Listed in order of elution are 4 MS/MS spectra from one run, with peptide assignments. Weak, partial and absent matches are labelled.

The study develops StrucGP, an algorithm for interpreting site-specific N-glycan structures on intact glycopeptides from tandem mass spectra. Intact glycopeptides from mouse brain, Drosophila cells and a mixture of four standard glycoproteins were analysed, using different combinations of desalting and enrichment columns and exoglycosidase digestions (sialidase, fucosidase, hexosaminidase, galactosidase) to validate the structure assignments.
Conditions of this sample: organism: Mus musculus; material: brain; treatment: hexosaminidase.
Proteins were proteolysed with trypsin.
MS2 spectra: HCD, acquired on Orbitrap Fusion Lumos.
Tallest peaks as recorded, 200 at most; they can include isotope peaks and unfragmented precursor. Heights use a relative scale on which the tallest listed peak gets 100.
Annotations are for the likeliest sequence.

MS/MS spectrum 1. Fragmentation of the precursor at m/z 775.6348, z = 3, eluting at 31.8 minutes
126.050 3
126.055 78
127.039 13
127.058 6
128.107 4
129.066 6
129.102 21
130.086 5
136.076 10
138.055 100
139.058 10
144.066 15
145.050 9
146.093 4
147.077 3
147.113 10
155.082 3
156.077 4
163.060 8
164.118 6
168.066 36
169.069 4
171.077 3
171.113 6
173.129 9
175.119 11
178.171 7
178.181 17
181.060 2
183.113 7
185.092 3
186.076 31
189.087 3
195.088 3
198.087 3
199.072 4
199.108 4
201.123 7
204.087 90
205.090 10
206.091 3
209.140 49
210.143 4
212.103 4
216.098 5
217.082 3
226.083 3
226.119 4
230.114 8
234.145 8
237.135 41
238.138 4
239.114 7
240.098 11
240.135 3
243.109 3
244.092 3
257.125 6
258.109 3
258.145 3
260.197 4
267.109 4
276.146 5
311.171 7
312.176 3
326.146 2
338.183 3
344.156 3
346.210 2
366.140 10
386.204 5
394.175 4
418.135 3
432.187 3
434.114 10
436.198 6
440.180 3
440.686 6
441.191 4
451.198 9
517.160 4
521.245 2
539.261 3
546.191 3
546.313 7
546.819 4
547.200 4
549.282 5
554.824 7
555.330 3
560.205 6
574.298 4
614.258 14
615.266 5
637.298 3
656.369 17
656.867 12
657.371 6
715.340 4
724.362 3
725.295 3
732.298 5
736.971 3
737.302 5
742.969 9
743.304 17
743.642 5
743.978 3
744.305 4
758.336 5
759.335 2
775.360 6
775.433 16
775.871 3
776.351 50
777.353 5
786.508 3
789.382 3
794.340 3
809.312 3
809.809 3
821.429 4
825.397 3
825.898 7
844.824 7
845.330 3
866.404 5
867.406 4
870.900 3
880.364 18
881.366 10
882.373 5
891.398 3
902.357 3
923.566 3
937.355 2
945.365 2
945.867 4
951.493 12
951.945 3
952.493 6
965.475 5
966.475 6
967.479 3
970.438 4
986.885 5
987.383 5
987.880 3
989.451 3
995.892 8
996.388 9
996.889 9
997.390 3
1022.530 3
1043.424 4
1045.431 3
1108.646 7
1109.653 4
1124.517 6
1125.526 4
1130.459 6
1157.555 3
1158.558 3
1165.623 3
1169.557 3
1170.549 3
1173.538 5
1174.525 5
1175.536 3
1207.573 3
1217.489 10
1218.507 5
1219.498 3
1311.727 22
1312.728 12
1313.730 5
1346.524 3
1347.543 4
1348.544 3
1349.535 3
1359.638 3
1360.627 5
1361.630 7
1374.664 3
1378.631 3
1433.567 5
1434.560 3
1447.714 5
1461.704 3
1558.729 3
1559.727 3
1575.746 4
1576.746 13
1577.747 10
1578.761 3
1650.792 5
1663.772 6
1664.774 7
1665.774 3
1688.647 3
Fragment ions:
mz,ion
147.113,y1 +K
234.145,y2 +S
394.175,y3 +C(+57.02)
451.198,y4 +G
614.258,y5 +Y
743.304,y6 +E
880.364,y7 +H
440.686,y7(2+)
1043.424,y8 +Y
1130.459,y9 +S
1217.489,y10 +S
1346.524,y11 +E
1433.567,y12 +S
237.135,b2 +HV
338.183,b3 +T
539.261,b5 +SN
129.102,y1-H2O
130.086,y1-NH3
725.295,y6-H2O
809.312,y14-H3PO4(2+)
1688.647,y15-H3PO4
844.824,y15-H3PO4(2+)
945.365,y17-H3PO4(2+)
995.892,y18-H3PO4(2+)
1045.431,y19-H3PO4(2+)
521.245,b5-H2O
794.340,b8-H3PO4
546.191,b10-NH3(2+)
1347.543,b13-H3PO4
209.140,a2
742.969,parent-H3PO4(3+)
136.076,imm(Y)
210.143,a2 isotope
238.138,b2 isotope
441.191,y7(2+) isotope
615.266,y5 isotope
744.305,y6 isotope
809.809,y14-H3PO4(2+) isotope
845.330,y15-H3PO4(2+) isotope
881.366,y7 isotope
882.373,y7 2nd isotope
945.867,y17-H3PO4(2+) isotope
996.388,y18-H3PO4(2+) isotope
996.889,y18-H3PO4(2+) 2nd isotope
997.390,y18-H3PO4(2+) 3rd isotope
1348.544,b13-H3PO4 isotope
1434.560,y12 isotope
Likeliest peptide: HVTSNAS(+79.97)DSESSYHEYGC(+57.02)SK (85%)
Elemental formula: C91H134N27O41PS | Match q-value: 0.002 | Organism: Mus musculus

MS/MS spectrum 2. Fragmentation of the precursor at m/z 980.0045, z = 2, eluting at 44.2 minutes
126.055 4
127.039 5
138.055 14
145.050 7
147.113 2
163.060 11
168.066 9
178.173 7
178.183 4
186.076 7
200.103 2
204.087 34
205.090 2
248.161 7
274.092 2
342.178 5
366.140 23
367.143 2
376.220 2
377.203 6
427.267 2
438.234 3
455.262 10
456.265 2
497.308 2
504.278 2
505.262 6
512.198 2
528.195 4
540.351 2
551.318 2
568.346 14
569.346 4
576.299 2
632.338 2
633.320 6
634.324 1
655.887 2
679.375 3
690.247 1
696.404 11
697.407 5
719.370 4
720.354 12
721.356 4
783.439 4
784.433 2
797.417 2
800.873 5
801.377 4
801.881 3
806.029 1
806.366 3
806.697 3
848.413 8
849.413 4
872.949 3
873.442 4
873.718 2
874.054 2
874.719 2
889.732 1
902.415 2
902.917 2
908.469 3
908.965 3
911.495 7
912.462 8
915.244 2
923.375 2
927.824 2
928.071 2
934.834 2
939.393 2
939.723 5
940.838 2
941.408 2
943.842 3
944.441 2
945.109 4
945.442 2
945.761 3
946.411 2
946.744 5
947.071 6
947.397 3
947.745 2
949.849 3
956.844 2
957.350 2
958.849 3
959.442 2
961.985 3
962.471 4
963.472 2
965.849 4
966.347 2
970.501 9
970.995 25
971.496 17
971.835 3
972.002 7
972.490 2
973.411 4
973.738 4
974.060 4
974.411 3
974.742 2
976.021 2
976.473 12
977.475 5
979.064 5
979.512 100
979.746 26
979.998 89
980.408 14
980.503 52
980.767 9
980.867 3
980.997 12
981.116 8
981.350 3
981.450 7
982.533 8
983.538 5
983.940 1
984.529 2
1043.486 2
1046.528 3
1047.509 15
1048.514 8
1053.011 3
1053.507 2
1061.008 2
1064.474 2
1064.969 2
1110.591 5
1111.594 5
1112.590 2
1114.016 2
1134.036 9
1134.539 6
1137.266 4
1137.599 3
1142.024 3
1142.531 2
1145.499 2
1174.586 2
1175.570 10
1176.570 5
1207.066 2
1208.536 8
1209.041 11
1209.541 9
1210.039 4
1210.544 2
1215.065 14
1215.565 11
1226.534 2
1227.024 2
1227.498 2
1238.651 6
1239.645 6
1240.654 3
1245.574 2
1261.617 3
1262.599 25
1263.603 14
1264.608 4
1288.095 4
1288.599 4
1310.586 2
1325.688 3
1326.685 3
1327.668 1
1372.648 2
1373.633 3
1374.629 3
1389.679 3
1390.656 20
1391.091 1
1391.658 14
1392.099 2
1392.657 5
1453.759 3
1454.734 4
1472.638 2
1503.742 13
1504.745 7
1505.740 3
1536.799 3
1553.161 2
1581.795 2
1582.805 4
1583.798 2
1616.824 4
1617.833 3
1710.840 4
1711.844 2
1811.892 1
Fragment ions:
mz,ion
147.113,y1 +K
248.161,y2 +T
377.203,y3 +Q(+0.98)
505.262,y4 +Q
576.299,y5 +A
633.320,y6 +G
720.354,y7 +S
848.413,y8 +Q
976.473,y9 +Q
1047.509,y10 +A
1175.570,y11 +Q
1262.599,y12 +S
1390.656,y13 +Q
1503.742,y14 +L
1616.824,y15 +L
872.949,y16(2+) +Q
908.469,y17(2+) +A
342.178,b4
455.262,b5 +L
568.346,b6 +L
696.404,b7 +Q
783.439,b8 +S
911.495,b9 +Q
982.533,b10 +A
1110.591,b11 +Q
1238.651,b12 +Q
1325.688,b13 +S
1581.795,b16 +GAQ
1710.840,b17 +Q(+0.98)
1811.892,b18 +T
959.442,y9-NH3
1245.574,y12-NH3
1372.648,y13-H2O
1373.633,y13-NH3
438.234,b5-NH3
551.318,b6-NH3
679.375,b7-NH3
427.267,a5
540.351,a6
970.501,parent-H2O(2+)
970.995,parent-NH3(2+)
200.103,internal AQ
456.265,b5 isotope
569.346,b6 isotope
634.324,y6 isotope
697.407,b7 isotope
721.356,y7 isotope
849.413,y8 isotope
908.965,y17(2+) isotope
971.496,parent-NH3(2+) isotope
972.002,parent-NH3(2+) 2nd isotope
977.475,y9 isotope
983.538,b10 isotope
1048.514,y10 isotope
1111.594,b11 isotope
1112.590,b11 2nd isotope
1176.570,y11 isotope
1239.645,b12 isotope
1240.654,b12 2nd isotope
1263.603,y12 isotope
1264.608,y12 2nd isotope
1326.685,b13 isotope
1374.629,y13-NH3 isotope
1391.658,y13 isotope
1392.657,y13 2nd isotope
1504.745,y14 isotope
1505.740,y14 2nd isotope
1582.805,b16 isotope
1583.798,b16 2nd isotope
1617.833,y15 isotope
1711.844,b17 isotope
Likeliest peptide: AAAQLLQSQAQQSGAQQ(+0.98)TK with an M+1 precursor (90%)
Elemental formula: C80H136N26O31

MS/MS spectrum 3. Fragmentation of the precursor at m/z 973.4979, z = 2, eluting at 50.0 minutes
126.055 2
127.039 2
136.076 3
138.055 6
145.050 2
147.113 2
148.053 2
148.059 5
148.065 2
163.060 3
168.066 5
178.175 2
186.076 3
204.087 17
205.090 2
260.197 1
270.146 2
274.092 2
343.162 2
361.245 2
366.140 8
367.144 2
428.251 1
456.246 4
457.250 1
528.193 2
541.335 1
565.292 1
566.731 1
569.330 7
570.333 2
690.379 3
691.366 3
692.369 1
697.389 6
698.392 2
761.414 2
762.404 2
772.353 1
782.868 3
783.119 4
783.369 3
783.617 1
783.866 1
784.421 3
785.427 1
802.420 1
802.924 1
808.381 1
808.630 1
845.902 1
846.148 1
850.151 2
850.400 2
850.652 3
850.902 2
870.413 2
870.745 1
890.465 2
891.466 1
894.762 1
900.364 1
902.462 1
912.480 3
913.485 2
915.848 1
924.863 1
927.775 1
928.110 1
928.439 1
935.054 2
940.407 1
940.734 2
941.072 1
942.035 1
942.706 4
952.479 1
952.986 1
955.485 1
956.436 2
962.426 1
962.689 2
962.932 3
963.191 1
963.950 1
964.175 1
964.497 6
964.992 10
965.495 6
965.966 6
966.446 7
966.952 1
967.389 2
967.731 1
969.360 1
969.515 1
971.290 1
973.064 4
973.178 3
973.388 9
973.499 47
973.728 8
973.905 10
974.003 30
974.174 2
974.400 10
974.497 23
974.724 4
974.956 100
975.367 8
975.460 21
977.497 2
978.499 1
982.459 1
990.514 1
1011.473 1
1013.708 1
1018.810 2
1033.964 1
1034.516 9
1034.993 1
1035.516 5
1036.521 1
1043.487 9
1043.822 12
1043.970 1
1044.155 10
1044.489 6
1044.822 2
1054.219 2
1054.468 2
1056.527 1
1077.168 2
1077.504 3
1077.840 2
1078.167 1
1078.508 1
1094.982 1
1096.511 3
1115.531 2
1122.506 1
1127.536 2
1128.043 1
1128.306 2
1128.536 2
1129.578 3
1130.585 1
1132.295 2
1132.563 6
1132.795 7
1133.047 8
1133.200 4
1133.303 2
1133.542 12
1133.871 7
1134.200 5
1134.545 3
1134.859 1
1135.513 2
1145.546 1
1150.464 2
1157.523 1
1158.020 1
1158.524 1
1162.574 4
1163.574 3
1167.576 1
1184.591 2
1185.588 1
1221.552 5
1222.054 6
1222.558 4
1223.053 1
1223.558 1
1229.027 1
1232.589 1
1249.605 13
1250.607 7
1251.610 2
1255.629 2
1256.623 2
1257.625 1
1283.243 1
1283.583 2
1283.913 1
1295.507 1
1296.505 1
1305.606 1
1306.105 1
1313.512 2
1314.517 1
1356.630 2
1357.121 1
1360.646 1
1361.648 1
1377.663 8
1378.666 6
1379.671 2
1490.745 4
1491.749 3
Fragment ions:
mz,ion
147.113,y1 +K
260.197,y2 +L
361.245,y3 +T
691.366,y7
762.404,y8 +A
890.465,y9 +Q
977.497,y10 +S
1034.516,y11 +G
1162.574,y12 +Q
1249.605,y13 +S
1377.663,y14 +Q
1490.745,y15 +L
802.420,y16(2+) +L
902.462,y18(2+) +AE
343.162,b4
456.246,b5 +L
569.330,b6 +L
697.389,b7 +Q
784.421,b8 +S
912.480,b9 +Q
1056.527,b11 +GS
1184.591,b12 +Q
1255.629,b13 +A
1145.546,y12-NH3
1232.589,y13-NH3
1360.646,y14-NH3
952.479,b10-NH3
1167.576,b12-NH3
428.251,a5
541.335,a6
964.497,parent-H2O(2+)
964.992,parent-NH3(2+)
973.499,parent(2+)
457.250,b5 isotope
570.333,b6 isotope
692.369,y7 isotope
698.392,b7 isotope
785.427,b8 isotope
802.924,y16(2+) isotope
891.466,y9 isotope
913.485,b9 isotope
965.495,parent-NH3(2+) isotope
974.003,parent(2+) isotope
974.497,parent(2+) 2nd isotope
978.499,y10 isotope
1035.516,y11 isotope
1036.521,y11 2nd isotope
1163.574,y12 isotope
1185.588,b12 isotope
1250.607,y13 isotope
1251.610,y13 2nd isotope
1256.623,b13 isotope
1257.625,b13 2nd isotope
1361.648,y14-NH3 isotope
1378.666,y14 isotope
1379.671,y14 2nd isotope
1491.749,y15 isotope
Likeliest peptide: AAAELLQSQGSQAGGSQ(+0.98)TLK (60%) / AAAELLQSQGSQ(+0.98)AGGSQTLK (35%)
Organism: Mus musculus

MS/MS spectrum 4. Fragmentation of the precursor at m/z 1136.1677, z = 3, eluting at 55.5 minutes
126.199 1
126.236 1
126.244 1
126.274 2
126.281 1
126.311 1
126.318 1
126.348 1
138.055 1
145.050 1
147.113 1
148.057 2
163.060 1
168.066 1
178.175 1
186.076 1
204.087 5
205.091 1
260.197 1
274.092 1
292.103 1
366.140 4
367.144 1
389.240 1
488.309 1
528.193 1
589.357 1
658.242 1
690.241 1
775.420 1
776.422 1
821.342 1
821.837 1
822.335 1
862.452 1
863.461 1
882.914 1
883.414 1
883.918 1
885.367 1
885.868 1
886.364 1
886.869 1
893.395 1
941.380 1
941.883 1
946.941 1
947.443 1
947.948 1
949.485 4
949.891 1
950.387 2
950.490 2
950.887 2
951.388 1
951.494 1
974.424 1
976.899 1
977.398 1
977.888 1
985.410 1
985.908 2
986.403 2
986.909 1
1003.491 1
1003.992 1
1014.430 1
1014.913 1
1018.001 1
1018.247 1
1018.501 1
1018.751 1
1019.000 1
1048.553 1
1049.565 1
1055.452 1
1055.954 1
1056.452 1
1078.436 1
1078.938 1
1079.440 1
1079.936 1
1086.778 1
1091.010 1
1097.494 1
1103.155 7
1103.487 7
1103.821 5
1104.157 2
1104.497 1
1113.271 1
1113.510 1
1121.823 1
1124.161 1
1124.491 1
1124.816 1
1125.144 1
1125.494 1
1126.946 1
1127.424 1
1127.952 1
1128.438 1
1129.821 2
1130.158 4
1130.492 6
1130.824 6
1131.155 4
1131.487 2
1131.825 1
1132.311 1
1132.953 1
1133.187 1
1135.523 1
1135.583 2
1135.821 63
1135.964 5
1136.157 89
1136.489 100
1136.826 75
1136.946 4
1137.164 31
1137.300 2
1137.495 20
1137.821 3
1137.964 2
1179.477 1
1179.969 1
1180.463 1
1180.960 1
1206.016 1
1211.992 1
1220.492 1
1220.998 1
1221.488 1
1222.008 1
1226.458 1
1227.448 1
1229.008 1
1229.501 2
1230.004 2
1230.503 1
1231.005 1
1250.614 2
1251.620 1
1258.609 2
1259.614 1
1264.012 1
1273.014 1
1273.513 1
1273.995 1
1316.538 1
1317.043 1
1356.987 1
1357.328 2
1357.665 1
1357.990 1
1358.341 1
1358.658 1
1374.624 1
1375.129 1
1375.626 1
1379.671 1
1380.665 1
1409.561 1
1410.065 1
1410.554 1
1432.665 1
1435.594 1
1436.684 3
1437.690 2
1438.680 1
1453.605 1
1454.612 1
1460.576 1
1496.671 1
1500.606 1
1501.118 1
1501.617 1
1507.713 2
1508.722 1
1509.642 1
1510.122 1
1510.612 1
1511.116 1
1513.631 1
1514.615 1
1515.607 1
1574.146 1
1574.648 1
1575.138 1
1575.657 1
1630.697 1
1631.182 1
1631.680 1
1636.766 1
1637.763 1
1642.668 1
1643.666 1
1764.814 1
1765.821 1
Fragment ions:
mz,ion
147.113,y1 +K
260.197,y2 +L
389.240,y3 +E
488.309,y4 +V
589.357,y5 +T
775.420,y7 +GE
862.452,y8 +S
949.485,y9 +S
1048.553,y10 +V
1250.614,y12 +DS
1379.671,y13 +E
1436.684,y14 +G
1507.713,y15 +A
1636.766,y16 +E
1764.814,y17 +Q
882.914,y17(2+)
946.941,y18(2+) +Q
1003.491,y19(2+) +L
1496.671,y28(2+)
658.242,b6
1227.448,b11
1514.615,b14 +SSL
1642.668,b15 +Q
821.837,b15(2+)
885.868,b16(2+) +Q
950.387,b17(2+) +E
985.908,b18(2+) +A
1014.430,b19(2+) +G
1078.938,b20(2+) +E
1179.969,b22(2+) +DS
1229.501,b23(2+) +V
1273.014,b24(2+) +S
1316.538,b25(2+) +S
1409.561,b27(2+) +GE
1509.642,b29(2+) +TV
1574.146,b30(2+) +E
1630.697,b31(2+) +L
941.380,b17-H2O(2+)
941.883,b17-NH3(2+)
976.899,b18-H2O(2+)
1127.952,b21-NH3(2+)
1220.492,b23-H2O(2+)
1264.012,b24-H2O(2+)
1500.606,b29-H2O(2+)
1130.158,parent-H2O(3+)
1136.157,parent(3+)
776.422,y7 isotope
822.335,b15(2+) isotope
863.461,y8 isotope
883.414,y17(2+) isotope
883.918,y17(2+) 2nd isotope
886.364,b16(2+) isotope
886.869,b16(2+) 2nd isotope
947.443,y18(2+) isotope
947.948,y18(2+) 2nd isotope
950.490,y9 isotope
950.887,b17(2+) isotope
951.388,b17(2+) 2nd isotope
951.494,y9 2nd isotope
977.398,b18-H2O(2+) isotope
986.403,b18(2+) isotope
986.909,b18(2+) 2nd isotope
1003.992,y19(2+) isotope
1049.565,y10 isotope
1079.440,b20(2+) isotope
1079.936,b20(2+) 2nd isotope
1130.492,parent-H2O(3+) isotope
1130.824,parent-H2O(3+) 2nd isotope
1131.155,parent-H2O(3+) 3rd isotope
1136.489,parent(3+) isotope
1136.826,parent(3+) 2nd isotope
1137.164,parent(3+) 3rd isotope
1180.463,b22(2+) isotope
1180.960,b22(2+) 2nd isotope
1220.998,b23-H2O(2+) isotope
1230.004,b23(2+) isotope
1230.503,b23(2+) 2nd isotope
1231.005,b23(2+) 3rd isotope
1251.620,y12 isotope
1273.513,b24(2+) isotope
1317.043,b25(2+) isotope
1380.665,y13 isotope
1410.065,b27(2+) isotope
1410.554,b27(2+) 2nd isotope
1437.690,y14 isotope
1501.118,b29-H2O(2+) isotope
1501.617,b29-H2O(2+) 2nd isotope
1508.722,y15 isotope
1515.607,b14 isotope
1574.648,b30(2+) isotope
1575.138,b30(2+) 2nd isotope
1637.763,y16 isotope
1643.666,b15 isotope
1765.821,y17 isotope
Likeliest peptide: GQDNQDSSHQ(+0.98)ESSLQQEAGEDSVSSGETVELK (40%) / GQDNQ(+0.98)DSSHQESSLQQEAGEDSVSSGETVELK (25%) / GQDN(+0.98)QDSSHQESSLQQEAGEDSVSSGETVELK (10%) / GQ(+0.98)DNQDSSHQESSLQQEAGEDSVSSGETVELK (10%)
Organism: Mus musculus